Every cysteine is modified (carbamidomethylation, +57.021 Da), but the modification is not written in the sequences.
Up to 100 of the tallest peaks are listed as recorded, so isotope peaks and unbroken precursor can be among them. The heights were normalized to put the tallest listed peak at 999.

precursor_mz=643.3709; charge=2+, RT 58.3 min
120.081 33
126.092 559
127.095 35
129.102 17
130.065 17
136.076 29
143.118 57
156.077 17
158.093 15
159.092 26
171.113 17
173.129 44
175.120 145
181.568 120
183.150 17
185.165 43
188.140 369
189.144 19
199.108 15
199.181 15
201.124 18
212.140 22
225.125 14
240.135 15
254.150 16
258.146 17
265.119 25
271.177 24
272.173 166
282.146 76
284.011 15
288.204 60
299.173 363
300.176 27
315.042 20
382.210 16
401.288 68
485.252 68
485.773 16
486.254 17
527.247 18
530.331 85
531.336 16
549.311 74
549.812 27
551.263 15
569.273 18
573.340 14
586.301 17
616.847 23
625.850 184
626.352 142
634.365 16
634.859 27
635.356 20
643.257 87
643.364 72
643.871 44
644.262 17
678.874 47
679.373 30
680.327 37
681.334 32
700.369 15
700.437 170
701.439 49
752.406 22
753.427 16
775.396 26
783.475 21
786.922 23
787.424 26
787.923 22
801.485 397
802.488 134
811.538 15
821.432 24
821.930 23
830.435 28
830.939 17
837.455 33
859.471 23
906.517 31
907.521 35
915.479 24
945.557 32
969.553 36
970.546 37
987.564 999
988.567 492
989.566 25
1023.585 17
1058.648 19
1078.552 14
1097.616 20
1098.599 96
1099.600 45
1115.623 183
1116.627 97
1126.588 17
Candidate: K[Acetyl]QWTK[Acetyl]ELLR 90%
Modifications: acetylation on K1 and acetylation on K5 | Formula: C59H96N16O16 | Theoretical neutral mass: 1284.7190 Da | Mass error: +6.4 ppm | Share of listed intensity explained: 66% | Backbone bonds with an ion: 8 of 8 | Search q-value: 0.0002 | Protein match: Geranylgeranyl transferase type-2 subunit alpha (BET4, Q00618) | Location: 7-15 | Measured neutral mass: 1284.727 Da | Residues whose order the peaks leave open: none
Assignments: 126.092: imm K(ac)-NH3, 127.095: imm K(ac)-NH3 isotope, 143.118: a1, 158.093: y1-NH3, 159.092: imm W, 175.120: y1, 271.177: a2, 282.146: b2-NH3, 288.204: y2, 299.173: b2, 300.176: b2 isotope, 401.288: y3, 485.252: b3, 485.773: y7-NH3++, 486.254: b3 isotope, 530.331: y4, 531.336: y4 isotope, 549.311: y8-H2O++, 549.812: y8-H2O++ isotope, 569.273: b4-NH3, 586.301: b4, 634.365: parent-H2O++, 634.859: parent-NH3++, 635.356: parent-NH3++ isotope, 700.437: y5, 701.439: y5 isotope, 783.475: y6-H2O, 801.485: y6, 802.488: y6 isotope, 969.553: y7-H2O, 970.546: y7-NH3, 987.564: y7, 988.567: y7 isotope, 989.566: y7 2nd isotope, 1097.616: y8-H2O, 1098.599: y8-NH3, 1099.600: y8-NH3 isotope, 1115.623: y8, 1116.627: y8 isotope

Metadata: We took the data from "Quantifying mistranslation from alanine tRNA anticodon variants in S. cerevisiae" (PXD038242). The biological material was derived from Saccharomyces cerevisiae. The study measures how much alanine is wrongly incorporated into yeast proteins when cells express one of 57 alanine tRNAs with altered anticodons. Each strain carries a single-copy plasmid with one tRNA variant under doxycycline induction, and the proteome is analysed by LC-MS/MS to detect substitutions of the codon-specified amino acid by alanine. Conditions of this sample: material: cells; medium: medium lacking leucine and uracil. Protein cleavage by trypsin. How were the spectra acquired? On Orbitrap Eclipse, using HCD.